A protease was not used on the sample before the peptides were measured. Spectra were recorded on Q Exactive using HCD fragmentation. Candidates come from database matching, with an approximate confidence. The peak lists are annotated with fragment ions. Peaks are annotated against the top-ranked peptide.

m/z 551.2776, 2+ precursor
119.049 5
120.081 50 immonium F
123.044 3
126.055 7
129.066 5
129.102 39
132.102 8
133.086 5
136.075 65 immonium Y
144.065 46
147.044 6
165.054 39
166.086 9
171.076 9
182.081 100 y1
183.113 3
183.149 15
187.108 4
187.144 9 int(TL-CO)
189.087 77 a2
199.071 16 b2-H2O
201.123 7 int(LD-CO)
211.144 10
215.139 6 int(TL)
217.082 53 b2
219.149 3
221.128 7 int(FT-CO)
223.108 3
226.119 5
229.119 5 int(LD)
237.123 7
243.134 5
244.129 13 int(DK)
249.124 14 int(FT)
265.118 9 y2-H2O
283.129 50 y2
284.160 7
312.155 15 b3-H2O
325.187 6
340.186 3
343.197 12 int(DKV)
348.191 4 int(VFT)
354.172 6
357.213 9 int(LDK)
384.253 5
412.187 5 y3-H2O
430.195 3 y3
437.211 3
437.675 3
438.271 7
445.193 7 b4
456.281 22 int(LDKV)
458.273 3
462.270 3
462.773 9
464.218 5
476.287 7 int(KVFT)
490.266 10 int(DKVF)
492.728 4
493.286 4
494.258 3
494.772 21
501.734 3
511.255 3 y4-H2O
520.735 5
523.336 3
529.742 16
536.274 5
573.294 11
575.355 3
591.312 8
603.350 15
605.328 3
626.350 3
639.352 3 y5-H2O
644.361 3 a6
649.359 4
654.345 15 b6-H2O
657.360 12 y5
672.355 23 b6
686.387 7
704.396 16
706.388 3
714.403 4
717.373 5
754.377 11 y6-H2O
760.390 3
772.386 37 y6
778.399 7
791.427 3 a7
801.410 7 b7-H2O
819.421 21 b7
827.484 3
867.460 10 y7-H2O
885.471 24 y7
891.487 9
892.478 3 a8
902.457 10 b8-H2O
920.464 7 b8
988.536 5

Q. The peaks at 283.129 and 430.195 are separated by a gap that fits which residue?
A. Spacing 147.066 -> phenylalanine (F), residue mass 147.068.

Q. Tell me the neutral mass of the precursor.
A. Taking the proton mass 1.00728 off the m/z and then multiplying by 2 gives 1100.541 Da.

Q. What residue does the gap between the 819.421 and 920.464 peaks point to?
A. Taking the difference yields 101.043, in agreement with threonine (T), residue mass 101.048.

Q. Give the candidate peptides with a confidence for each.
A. DTLDKVFTY
Posterior probability: 0.99